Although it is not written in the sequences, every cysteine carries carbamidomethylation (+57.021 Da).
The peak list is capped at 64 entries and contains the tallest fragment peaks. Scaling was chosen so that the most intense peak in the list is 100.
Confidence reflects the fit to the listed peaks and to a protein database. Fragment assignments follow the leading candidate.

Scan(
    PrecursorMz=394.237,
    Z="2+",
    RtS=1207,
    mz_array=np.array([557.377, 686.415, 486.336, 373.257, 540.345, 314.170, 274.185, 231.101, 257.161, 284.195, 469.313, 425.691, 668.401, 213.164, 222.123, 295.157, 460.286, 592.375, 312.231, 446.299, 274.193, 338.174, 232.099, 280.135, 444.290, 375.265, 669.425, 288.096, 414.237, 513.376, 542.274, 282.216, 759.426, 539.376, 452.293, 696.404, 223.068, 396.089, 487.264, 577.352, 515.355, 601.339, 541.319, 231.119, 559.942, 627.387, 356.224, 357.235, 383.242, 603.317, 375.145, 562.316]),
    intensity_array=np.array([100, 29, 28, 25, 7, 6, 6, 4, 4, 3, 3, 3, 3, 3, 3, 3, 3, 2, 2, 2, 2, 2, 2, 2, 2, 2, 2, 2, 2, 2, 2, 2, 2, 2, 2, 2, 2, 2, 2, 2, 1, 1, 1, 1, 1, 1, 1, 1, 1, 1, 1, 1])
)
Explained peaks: 274.185 [y2 +VR], 373.257 [y3 +V], 486.336 [y4 +L], 557.377 [y5 +A], 686.415 [y6 +E], 231.101 [b2 +TE], 257.161 [y2-NH3], 356.224 [y3-NH3], 469.313 [y4-NH3], 540.345 [y5-NH3], 668.401 [y6-H2O], 284.195 [internal ALV], 314.170 [internal EAL]
Interpretation: TEALVVR
Conf.: secure, 99%
Formula: C34H62N10O11; Calculated monoisotopic mass: 786.4600 Da; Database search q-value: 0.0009; Neutral mass: 786.459 Da; Specificity: one end was not made by the enzyme

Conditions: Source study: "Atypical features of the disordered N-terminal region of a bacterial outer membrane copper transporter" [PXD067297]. Organism: Caulobacter vibrioides NA1000. Experimental condition: strain: NA1000; medium: PYE. Digest: trypsin. Instrument for these spectra: timsTOF Pro.